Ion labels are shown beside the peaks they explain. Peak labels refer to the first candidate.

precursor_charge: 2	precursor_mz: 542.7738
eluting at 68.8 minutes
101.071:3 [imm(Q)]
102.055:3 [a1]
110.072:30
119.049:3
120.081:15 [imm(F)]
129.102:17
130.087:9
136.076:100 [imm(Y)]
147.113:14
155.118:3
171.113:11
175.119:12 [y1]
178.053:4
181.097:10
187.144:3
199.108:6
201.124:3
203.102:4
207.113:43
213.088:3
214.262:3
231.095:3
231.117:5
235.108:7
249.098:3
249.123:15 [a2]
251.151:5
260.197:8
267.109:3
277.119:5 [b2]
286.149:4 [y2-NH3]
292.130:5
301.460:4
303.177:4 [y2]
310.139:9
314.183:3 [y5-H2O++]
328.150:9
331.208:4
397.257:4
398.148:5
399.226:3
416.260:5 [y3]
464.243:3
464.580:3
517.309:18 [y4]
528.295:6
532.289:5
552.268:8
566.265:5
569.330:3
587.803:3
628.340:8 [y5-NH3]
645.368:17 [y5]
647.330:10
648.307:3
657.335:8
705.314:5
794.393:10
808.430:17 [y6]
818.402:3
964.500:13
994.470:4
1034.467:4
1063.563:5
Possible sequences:
  EFYQTLQR - 99%
Chemical formula: C49H73N13O15; Share of listed intensity explained: 40%; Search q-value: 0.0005; Stretches of unproven order: E1-F2
Probably co-isolated: YAPTEVGLHEMHIK (3+, m/z 542.28): y1 (147.113), b2 (235.108), y2 (260.197), y3 (397.257), y4 (528.295), y5 (657.335), y6 (794.393), y8 (964.500)

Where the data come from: The sample material stems from Sus scrofa domesticus. Digestion protease: trypsin. Setup: Q Exactive HF, HCD.